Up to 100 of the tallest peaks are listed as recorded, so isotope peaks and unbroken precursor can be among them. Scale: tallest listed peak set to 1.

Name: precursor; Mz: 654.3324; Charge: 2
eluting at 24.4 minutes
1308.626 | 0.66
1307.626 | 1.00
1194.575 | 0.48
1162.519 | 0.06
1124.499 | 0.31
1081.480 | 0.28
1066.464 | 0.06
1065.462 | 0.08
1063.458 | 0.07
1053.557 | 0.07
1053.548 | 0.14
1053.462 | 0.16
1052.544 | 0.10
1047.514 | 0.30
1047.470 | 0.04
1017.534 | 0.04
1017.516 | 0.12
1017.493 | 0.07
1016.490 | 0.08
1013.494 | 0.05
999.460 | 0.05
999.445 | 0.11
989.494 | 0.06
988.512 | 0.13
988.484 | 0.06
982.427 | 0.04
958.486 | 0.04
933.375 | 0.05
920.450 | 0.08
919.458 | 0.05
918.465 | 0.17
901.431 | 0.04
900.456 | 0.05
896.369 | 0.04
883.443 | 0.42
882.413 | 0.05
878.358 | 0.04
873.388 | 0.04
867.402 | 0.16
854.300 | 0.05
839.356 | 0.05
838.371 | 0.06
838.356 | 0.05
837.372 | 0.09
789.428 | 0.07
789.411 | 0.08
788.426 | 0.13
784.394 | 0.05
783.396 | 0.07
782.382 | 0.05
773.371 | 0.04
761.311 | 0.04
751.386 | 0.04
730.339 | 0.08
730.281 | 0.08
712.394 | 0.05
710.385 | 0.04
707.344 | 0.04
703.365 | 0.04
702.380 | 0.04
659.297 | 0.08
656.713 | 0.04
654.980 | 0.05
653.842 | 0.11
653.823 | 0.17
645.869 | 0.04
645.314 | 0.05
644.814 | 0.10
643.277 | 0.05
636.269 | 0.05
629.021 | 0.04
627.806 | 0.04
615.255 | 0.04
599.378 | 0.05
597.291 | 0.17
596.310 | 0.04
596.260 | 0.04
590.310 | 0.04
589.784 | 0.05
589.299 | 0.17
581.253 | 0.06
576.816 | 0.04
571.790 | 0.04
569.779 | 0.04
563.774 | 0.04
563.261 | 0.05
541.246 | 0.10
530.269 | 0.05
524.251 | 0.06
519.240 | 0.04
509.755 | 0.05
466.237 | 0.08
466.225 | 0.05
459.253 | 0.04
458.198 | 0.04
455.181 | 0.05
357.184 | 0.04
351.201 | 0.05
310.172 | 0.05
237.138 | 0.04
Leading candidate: IFEESIDNGKR
Confidence: 0.99
Lower-ranked matches: none
Mods: none | Chemical formula: C56H90N16O20 | Monoisotopic mass: 1306.6517 Da | Mass error: -1.1 ppm | Bond coverage: 6 of 10 | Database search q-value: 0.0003 | From protein: Uncharacterized protein (D1632_13040, A0A3M7LA95) | Residues: 186-196 | Protein's organism: Chryseobacterium nematophagum
Ion assignments:
  589.299 y5
  702.380 y6 +I
  789.411 y7 +S
  918.465 y8 +E
  1047.514 y9 +E
  524.251 y9^2
  1194.575 y10 +F
  519.240 b4
  900.456 y8-H2O
  901.431 y8-NH3

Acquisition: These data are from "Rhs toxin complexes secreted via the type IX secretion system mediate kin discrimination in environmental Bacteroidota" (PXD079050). The biological source of the sample is Chryseobacterium nematophagum. The sample: material: culture supernatant (secreted proteins); time: overnight culture; extract: TCA precipitation. Enzymatic digestion was performed using trypsin. Instrument used: timsTOF HT.